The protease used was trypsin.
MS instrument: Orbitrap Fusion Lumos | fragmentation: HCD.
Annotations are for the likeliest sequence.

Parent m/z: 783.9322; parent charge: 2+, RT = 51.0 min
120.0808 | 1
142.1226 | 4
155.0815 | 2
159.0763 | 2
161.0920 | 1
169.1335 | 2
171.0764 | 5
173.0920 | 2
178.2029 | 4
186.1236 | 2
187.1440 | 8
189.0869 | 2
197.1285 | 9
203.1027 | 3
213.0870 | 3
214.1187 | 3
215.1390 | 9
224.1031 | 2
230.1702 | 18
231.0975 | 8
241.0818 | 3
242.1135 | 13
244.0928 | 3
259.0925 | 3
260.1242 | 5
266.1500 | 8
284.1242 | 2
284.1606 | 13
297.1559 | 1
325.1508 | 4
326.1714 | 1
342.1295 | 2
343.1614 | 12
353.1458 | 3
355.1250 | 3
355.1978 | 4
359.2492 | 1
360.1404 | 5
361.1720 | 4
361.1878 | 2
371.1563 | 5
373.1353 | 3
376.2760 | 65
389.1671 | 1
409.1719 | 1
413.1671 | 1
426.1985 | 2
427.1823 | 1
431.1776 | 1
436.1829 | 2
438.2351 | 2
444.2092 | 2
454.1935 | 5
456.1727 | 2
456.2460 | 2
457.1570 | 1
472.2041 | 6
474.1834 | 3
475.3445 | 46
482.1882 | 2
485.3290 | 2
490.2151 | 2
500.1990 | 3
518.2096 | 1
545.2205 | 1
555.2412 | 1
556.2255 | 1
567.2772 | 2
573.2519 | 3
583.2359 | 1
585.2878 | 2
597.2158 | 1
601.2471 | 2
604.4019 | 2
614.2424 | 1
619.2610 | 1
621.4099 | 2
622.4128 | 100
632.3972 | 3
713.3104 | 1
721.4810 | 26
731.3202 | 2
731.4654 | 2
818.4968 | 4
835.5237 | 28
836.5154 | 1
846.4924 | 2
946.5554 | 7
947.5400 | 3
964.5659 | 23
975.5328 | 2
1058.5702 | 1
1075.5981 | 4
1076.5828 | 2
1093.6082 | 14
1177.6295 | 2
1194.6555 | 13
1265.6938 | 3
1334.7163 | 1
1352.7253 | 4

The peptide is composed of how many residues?
Peptide length = 12 residues.

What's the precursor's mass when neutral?
The expression (m/z − 1.00728) × 2 evaluates to 1565.850 Da.

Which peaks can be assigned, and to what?
120.08 imm. F, 155.08 AT-H2O internal, 159.08 SA internal, 161.09 TS-CO internal, 171.08 TS-H2O internal, 173.09 AT internal, 186.12 NV-CO internal, 187.14 a2, 189.09 TS internal, 197.13 b2-H2O, 203.10 TE-CO internal, 213.09 TE-H2O internal, 214.12 NV internal, 215.14 b2, 230.17 intact tag, 231.10 TE internal, 241.08 EE-H2O internal, 242.11 TSA-H2O internal, 244.09 EN internal, 259.09 EE internal, 260.12 TSA internal, 284.16 b3-H2O, 325.15 ENV-H2O internal, 342.13 TEE-H2O internal, 343.16 ENV internal, 355.13 EEN-H2O internal, 355.20 b4-H2O, 359.25 y1-NH3, 360.14 TEE internal, 361.17 TSAT internal, 361.19 NVF internal, 373.14 EEN internal, 376.28 y1, 389.17 SATE internal, 431.18 ATEE internal, 456.25 b5-H2O, 472.20 EENV internal, 474.18 TEEN internal, 475.34 y2, 585.29 b6-H2O, 604.40 y3-H2O, 622.41 y3, 721.48 y4, 818.50 y5-NH3, 835.52 y5, 946.56 y6-H2O, 947.54 y6-NH3, 964.57 y6, 1075.60 y7-H2O, 1076.58 y7-NH3, 1093.61 y7, 1177.63 y8-NH3, 1194.66 y8, 1265.69 y9, 1334.72 y10-H2O, 1352.73 y10

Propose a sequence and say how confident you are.
ITSATEENVFVK(+229.16)
Confidence in the match: secure